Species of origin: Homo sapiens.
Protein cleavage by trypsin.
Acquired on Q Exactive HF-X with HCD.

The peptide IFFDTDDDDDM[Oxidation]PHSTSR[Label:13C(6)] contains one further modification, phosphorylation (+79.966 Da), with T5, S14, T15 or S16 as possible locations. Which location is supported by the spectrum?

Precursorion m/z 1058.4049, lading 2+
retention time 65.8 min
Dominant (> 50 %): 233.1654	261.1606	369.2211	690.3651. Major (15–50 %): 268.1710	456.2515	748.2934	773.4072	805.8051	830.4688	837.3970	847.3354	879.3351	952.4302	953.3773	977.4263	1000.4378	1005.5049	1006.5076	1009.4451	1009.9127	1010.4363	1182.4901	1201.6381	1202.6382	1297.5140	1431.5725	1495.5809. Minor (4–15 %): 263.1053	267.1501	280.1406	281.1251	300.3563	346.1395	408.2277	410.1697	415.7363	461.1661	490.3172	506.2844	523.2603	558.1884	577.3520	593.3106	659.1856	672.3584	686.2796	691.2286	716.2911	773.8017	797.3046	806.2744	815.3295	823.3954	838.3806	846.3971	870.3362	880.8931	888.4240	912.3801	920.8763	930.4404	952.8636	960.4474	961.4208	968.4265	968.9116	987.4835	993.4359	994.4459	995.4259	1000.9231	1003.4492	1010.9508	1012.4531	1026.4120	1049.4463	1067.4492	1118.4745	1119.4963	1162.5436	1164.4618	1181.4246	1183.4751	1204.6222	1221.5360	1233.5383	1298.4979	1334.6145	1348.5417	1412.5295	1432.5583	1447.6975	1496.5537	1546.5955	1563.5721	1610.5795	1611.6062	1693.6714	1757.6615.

So it is T5: IFFDT[Phospho]DDDDDM[Oxidation]PHSTSR[Label:13C(6)]. What is seen for y4 at 456.2515, y6 at 690.3651 and y7 at 837.3970 fits T5 and does not fit S14. The observation of y3 at 369.2211, y4 at 456.2515 and y6 at 690.3651 is consistent with T5 and inconsistent with T15. There is a fit between y3 at 369.2211, y4 at 456.2515 and y6 at 690.3651 and T5, and none between y3 at 369.2211, y4 at 456.2515 and y6 at 690.3651 and S16.

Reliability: high, 99%
Fragment annotation: y6 = 690.37, y3 = 369.22, b2 = 261.16, a2 = 233.17, y4 = 456.25, y15-H3PO4++ = 879.34, y7 = 837.40, y14-H3PO4++ = 805.81, y11 = 1297.51, y10 = 1182.49, y13-H3PO4 = 1495.58, y8 = 952.43, y2 = 268.17, y13-H3PO4++ = 748.29, y14-H3PO4 = 1610.58, y12-CH4SO = 1348.54, y16-H3PO4++ = 952.86, y9 = 1067.45, y5 = 593.31, y15-H3PO4 = 1757.66, y8-CH4SO = 888.42, y9-CH4SO = 1003.45, y12 = 1412.53, int FFD = 410.17, b10-H3PO4 = 1181.42, y9-H2O = 1049.45, y10-H2O = 1164.46, y6-H2O = 672.36, b3 = 408.23, b4 = 523.26